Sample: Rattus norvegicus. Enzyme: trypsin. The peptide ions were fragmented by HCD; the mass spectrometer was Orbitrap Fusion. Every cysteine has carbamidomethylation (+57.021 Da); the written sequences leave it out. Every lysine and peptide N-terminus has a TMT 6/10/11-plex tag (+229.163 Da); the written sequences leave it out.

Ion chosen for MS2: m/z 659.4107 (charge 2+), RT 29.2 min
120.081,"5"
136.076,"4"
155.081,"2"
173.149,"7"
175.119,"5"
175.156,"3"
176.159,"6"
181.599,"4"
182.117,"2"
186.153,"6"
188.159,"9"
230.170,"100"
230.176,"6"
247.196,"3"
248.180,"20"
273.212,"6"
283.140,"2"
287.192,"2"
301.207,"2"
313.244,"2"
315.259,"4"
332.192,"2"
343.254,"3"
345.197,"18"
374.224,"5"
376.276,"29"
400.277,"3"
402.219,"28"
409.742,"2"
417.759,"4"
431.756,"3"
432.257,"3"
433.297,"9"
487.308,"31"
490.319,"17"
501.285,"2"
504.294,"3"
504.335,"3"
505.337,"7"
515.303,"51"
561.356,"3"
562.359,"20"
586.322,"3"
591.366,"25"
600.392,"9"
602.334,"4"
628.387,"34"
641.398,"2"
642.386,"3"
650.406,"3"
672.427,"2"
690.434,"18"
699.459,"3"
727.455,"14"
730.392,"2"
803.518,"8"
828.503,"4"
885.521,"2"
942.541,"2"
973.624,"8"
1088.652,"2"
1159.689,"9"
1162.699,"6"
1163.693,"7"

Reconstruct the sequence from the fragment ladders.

Charge 2+ and m/z 659.4107 put the neutral mass of the precursor at 1316.807 Da.

y ions in order from the C-terminus, measured from water plus a proton (19.018):
y1 376.276: +357.258 = K(+229.16)
y2 433.297: +57.021 = G
y3 490.319: +57.022 = G
y4 591.366: +101.047 = T
y5 690.434: +99.068 = V
y6 803.518: +113.084 = L/I
y8 973.624: +170.106 = a gap that fits A + V, or G + L/I (order open)
Delta mass, final y ion to intact peptide (MH+): 344.19 = D with the terminal +229.16

b series, read from the N-terminus, beginning at a proton (1.007):
b1 345.197: +344.190 = D with the terminal +229.16
b2 402.219: +57.022 = G
b3 515.303: +113.084 = L/I
b4 628.387: +113.084 = L/I
b5 727.455: +99.068 = V
b6 828.503: +101.048 = T
b7 885.521: +57.018 = G
b8 942.541: +57.020 = G
(MH+ - H2O) less the final b ion: 357.26 = K(+229.16)

The peptide assignment is DGLIVTGGK, for which the calculated mass is 1316.807 Da. The ladders do not distinguish L from I.

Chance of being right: 99%
Marked peaks: 376.28 [y1], 433.30 [y2], 490.32 [y3], 591.37 [y4], 690.43 [y5], 803.52 [y6], 973.62 [y8], 345.20 [b1], 402.22 [b2], 515.30 [b3], 628.39 [b4], 727.46 [b5], 828.50 [b6], 885.52 [b7], 942.54 [b8], 672.43 [y5-H2O], 374.22 [a2], 600.39 [a4], 699.46 [a5], 650.41 [prec-H2O++], 230.17 [intact tag]